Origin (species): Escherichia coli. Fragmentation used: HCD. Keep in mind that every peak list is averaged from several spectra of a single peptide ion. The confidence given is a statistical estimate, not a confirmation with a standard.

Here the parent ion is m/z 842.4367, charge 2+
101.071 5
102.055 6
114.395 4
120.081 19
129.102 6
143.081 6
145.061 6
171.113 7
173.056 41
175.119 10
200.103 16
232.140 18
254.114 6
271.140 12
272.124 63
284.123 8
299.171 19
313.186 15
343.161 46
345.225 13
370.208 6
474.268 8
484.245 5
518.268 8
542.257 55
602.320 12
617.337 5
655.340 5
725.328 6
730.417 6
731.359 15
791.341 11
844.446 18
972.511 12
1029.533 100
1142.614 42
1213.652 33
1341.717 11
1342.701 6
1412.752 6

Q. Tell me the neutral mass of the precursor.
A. Subtract 1.00728 from the m/z and multiply the result by 2: 1682.859 Da.

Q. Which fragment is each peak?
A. 175.119 -> y(1); 232.140 -> y(2); 345.225 -> y(3); 474.268 -> y(4); 602.320 -> y(5); 844.446 -> y(7); 972.511 -> y(8); 1029.533 -> y(9); 1142.614 -> y(10); 1213.652 -> y(11); 1341.717 -> y(12); 1412.752 -> y(13); 173.056 -> b(1); 272.124 -> b(2); 343.161 -> b(3); 542.257 -> b(5); 655.340 -> b(6); 254.114 -> b(2)-H2O; 145.061 -> a(1); 171.113 -> int VA; 200.103 -> int AQ; 271.140 -> int AQA; 299.171 -> int VAQ; 313.186 -> int QAI; 370.208 -> int VAQA; 101.071 -> immonium Q; 102.055 -> immonium E; 1342.701 -> y(12) isotope

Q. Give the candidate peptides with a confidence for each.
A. [Carbamyl]-EVAQAIGQLEQELGR (0.99)

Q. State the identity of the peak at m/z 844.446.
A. What appears at m/z 844.446 is y(7), namely the last 7 residues (LEQELGR), charge 1+.

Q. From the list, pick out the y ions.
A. y1, y2, y3, y4, y5, y7, y8, y9, y10, y11, y12 and y13.

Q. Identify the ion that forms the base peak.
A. m/z 1029.533: y(9), the last 9 residues (GQLEQELGR), charge 1+.